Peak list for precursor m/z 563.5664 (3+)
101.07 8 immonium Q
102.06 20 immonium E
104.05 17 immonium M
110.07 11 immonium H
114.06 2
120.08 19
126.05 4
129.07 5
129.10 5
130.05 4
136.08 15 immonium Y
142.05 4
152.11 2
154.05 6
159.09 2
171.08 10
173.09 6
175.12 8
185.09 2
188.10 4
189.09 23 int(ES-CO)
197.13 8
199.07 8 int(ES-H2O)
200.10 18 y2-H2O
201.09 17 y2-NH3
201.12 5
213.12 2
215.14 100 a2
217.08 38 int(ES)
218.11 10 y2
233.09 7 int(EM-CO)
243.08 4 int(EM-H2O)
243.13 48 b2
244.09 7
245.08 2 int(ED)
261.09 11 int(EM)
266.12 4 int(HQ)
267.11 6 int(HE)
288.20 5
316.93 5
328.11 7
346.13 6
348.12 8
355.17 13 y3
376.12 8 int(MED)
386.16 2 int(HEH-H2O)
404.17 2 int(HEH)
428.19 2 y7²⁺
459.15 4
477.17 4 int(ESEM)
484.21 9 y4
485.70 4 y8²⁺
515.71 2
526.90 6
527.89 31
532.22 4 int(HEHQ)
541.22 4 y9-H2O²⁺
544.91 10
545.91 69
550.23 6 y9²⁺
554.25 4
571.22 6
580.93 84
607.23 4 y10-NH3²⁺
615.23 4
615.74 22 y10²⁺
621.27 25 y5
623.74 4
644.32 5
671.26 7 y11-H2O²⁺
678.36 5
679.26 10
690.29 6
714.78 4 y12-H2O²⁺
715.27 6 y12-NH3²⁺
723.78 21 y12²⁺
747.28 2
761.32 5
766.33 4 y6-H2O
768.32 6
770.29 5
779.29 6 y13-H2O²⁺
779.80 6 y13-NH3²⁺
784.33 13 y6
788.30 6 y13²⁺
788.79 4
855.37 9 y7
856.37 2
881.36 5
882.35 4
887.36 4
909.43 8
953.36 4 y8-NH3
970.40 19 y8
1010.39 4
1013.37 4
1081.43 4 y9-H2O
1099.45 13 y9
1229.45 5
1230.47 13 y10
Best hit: LESEMEDAYHEHQA
Probability: 0.99
Mods: none
Elemental formula: C70H101N19O28S
Calculated mass: 1687.6784 Da
Precursor mass error: -0.6 ppm
Explained intensity: 58%
From protein: Splicing factor, proline- and glutamine-rich (SFPQ, P23246)
Location: 519-532
Species: Homo sapiens
Observed mass: 1687.677 Da

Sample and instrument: Sample species: Homo sapiens. Sample conditions: material: colorectal tissue, microdissected cells (FFPE); clinical group: normal mucosa. Which fragmentation method? HCD.